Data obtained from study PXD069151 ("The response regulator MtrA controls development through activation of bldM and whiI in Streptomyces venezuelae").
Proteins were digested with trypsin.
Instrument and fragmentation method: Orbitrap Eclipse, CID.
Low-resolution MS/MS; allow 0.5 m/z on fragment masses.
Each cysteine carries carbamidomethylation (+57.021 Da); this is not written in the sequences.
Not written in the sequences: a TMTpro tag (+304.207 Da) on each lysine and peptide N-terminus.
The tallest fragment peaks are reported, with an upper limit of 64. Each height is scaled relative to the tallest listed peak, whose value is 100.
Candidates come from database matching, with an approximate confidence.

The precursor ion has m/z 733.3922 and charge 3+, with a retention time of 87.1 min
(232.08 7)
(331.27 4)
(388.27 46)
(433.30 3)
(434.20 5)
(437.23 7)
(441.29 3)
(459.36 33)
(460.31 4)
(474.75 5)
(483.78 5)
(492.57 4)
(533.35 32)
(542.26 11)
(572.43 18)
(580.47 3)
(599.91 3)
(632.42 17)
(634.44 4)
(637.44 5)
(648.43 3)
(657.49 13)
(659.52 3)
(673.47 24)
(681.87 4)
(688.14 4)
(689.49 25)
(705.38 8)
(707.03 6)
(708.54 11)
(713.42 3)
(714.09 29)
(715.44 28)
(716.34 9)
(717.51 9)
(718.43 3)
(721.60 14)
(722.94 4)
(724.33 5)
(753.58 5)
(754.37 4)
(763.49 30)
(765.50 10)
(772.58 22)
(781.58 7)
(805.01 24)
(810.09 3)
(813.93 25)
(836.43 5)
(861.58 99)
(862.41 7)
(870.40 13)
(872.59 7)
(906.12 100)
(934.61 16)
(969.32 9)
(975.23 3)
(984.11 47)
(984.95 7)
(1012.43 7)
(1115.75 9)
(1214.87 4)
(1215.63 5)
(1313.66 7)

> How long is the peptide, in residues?
Residue count: 18.

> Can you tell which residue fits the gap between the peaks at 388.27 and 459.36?
For a gap of 71.09, the match is alanine (A), with residue mass 71.04.

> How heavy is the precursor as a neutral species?
Using (m/z − 1.00728) × 3, the mass is 2197.155 Da.

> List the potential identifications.
GYEQTTVDDIVTLAGVGR
Confidence: confident, 99%
Lower-ranked matches: none found

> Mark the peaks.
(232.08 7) y2
(331.27 4) y3
(388.27 46) y4
(433.30 3) n/a
(434.20 5) n/a
(437.23 7) n/a
(441.29 3) y5-H2O
(459.36 33) y5
(460.31 4) y5 iso1
(474.75 5) n/a
(483.78 5) n/a
(492.57 4) n/a
(533.35 32) n/a
(542.26 11) n/a
(572.43 18) y6
(580.47 3) n/a
(599.91 3) n/a
(632.42 17) n/a
(634.44 4) n/a
(637.44 5) n/a
(648.43 3) b9-H2O++
(657.49 13) b9++
(659.52 3) n/a
(673.47 24) y7
(681.87 4) n/a
(688.14 4) n/a
(689.49 25) n/a
(705.38 8) n/a
(707.03 6) n/a
(708.54 11) n/a
(713.42 3) n/a
(714.09 29) b10++
(715.44 28) n/a
(716.34 9) n/a
(717.51 9) n/a
(718.43 3) n/a
(721.60 14) n/a
(722.94 4) n/a
(724.33 5) n/a
(753.58 5) n/a
(754.37 4) n/a
(763.49 30) b11++
(765.50 10) b4-NH3
(772.58 22) y8
(781.58 7) n/a
(805.01 24) b12-H2O++
(810.09 3) n/a
(813.93 25) b12++
(836.43 5) n/a
(861.58 99) b13-H2O++
(862.41 7) n/a
(870.40 13) b13++
(872.59 7) n/a
(906.12 100) b14++
(934.61 16) b15++
(969.32 9) n/a
(975.23 3) b16-H2O++
(984.11 47) b16++
(984.95 7) n/a
(1012.43 7) n/a
(1115.75 9) y11
(1214.87 4) y12
(1215.63 5) n/a
(1313.66 7) b9

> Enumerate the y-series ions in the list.
y2, y3, y4, y5, y6, y7, y8, y11 and y12.

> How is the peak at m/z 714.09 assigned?
The signal at m/z 714.09 is annotated b10++: the first 10 residues (GYEQTTVDDI), charge 2+.